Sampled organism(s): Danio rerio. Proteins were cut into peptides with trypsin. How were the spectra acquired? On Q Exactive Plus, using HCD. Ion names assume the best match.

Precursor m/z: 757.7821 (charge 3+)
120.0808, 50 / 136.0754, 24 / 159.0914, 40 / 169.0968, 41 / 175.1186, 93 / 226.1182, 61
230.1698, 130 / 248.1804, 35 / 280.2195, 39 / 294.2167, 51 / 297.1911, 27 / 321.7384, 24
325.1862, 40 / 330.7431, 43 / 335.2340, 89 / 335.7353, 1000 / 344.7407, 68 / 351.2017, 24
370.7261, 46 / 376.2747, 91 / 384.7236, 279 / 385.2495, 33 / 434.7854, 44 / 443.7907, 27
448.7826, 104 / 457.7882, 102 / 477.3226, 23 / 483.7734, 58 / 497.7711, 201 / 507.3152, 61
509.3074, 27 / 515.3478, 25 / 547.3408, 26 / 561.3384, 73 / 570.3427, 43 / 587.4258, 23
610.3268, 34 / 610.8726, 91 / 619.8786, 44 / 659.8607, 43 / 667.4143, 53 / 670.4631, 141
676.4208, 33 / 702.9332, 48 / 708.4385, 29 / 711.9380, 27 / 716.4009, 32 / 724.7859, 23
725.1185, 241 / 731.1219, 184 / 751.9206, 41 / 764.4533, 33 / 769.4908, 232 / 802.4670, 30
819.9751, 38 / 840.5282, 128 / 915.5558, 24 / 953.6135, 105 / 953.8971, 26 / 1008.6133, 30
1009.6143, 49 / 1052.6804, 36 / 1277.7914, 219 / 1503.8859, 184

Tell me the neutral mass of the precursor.
2270.324 Da, from (m/z − 1.00728) × 3.

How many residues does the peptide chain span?
A total of 17 residues.

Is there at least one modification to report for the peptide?
Yes, list a TMT 6/10/11-plex tag on the N-terminus, a TMT 6/10/11-plex tag on K1 and phosphorylation on T2.

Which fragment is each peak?
175.1186: y1 +R, 769.4908: y7, 385.2495: y7++, 840.5282: y8 +A, 953.6135: y9 +L, 1052.6804: y10 +V, 1277.7914: y13 +PGA, 1503.8859: y15 +PE, 587.4258: b1 +[TMT6plex]-K[TMT6plex], 294.2167: b1++, 384.7236: b2++ +T[Phospho], 497.7711: b4++ +PE, 610.3268: b7++ +PGA, 659.8607: b8++ +V, 716.4009: b9++ +L, 751.9206: b10++ +A, 670.4631: b2-H3PO4, 335.7353: b2-H3PO4++, 448.7826: b4-H3PO4++, 561.3384: b7-H3PO4++, 610.8726: b8-H3PO4++, 667.4143: b9-H3PO4++, 702.9332: b10-H3PO4++, 725.1185: precursor-H3PO4+++, 169.0968: internal-AP, 226.1182: internal-PGA, 325.1862: internal-PGAV, 509.3074: internal-PGAVLA, 230.1698: tag ion

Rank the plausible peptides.
[TMT6plex]-K[TMT6plex]T[Phospho]PEPGAVLAPAVTLLR, 0.99

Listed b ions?
b1, b2, b4, b7, b8, b9 and b10.